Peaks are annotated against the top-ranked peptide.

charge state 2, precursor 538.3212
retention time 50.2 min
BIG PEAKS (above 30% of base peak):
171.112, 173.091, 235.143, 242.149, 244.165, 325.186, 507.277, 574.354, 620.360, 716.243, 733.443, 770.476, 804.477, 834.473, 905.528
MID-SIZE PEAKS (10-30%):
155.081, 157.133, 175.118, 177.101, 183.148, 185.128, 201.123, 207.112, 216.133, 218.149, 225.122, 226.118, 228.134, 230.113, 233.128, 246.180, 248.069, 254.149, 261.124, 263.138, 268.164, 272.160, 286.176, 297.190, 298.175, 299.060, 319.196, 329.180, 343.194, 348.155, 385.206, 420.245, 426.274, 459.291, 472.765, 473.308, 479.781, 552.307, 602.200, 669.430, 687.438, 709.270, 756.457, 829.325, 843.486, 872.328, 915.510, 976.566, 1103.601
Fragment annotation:
218.149: y2
319.196: y3
420.245: y4
507.277: y5
620.360: y6
733.443: y7
804.477: y8
905.528: y9
976.566: y10
171.112: b2
272.160: b3
343.194: b4
201.123: y2-NH3
479.781: y10-H2O++
254.149: b3-H2O
325.186: b4-H2O
244.165: a3
155.081: int(AT-H2O)
157.133: int(AI-CO)
173.091: int(AT)
185.128: int(AI)
268.164: int(TAI-H2O)
286.176: int(TAI)
Matches:
1. VATAILSTTAK (confidence 0.99)
Molecular formula: C47H86N12O16; Calculated monoisotopic mass: 1074.6285 Da; Precursor mass error: -0.6 ppm; Bond coverage: 9 of 10; Residues the ladder does not order: A10-K11

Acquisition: Proteins were digested with trypsin. The instrument was Q Exactive.